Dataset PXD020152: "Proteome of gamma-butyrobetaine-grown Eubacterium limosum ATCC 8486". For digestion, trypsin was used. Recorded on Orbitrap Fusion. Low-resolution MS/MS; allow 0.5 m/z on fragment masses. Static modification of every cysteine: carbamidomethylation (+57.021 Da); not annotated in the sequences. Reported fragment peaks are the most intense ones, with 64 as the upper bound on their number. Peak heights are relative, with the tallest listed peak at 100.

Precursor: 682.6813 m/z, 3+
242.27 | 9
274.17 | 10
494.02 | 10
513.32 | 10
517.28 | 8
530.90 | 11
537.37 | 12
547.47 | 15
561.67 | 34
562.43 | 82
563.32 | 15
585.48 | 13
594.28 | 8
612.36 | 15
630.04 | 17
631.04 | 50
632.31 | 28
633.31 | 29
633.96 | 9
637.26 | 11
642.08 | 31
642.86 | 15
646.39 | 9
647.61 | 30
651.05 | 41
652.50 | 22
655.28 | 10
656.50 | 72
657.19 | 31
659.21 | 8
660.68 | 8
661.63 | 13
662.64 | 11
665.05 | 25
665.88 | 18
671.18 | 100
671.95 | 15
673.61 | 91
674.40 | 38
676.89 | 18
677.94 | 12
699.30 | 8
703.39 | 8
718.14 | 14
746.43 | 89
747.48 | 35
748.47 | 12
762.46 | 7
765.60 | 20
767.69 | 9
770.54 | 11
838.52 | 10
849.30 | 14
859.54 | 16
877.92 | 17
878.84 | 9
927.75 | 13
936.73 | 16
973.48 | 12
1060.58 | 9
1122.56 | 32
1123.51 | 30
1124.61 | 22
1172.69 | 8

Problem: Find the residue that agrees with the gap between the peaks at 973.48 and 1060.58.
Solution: The gap is 87.10, which matches serine (S), residue mass 87.03.

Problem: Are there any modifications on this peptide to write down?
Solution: Nope.

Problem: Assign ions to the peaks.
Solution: 274.17 -> y2 +VR; 517.28 -> y4 +GW; 632.31 -> y5 +D; 746.43 -> y6 +N; 859.54 -> y7 +I; 973.48 -> y8 +N; 1060.58 -> y9 +S; 530.90 -> y9^2; 718.14 -> y13^2; 767.69 -> y14^2 +V; 513.32 -> b5; 612.36 -> b6 +V; 770.54 -> b8 +GT; 494.02 -> b10^2 +TD; 537.37 -> b11^2 +S; 651.05 -> b13^2 +NI; 765.60 -> b15^2 +ND; 936.73 -> b18^2 +GWV; 585.48 -> b12-H2O^2; 642.08 -> b13-H2O^2; 877.92 -> b17-H2O^2; 594.28 -> b12^2 or b6-H2O; 676.89 -> precursor-H2O^3; 747.48 -> y6+i

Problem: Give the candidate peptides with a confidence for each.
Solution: TSKPVVGTTDSNINDGWVR [0.99]

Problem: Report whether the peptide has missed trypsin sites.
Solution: Zero.

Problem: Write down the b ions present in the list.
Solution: b5, b6, b8, b10, b11, b13, b15 and b18.

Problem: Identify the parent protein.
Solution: Uncharacterized protein (B2M23_00660, A0AAC9QR19), residues 959 to 977.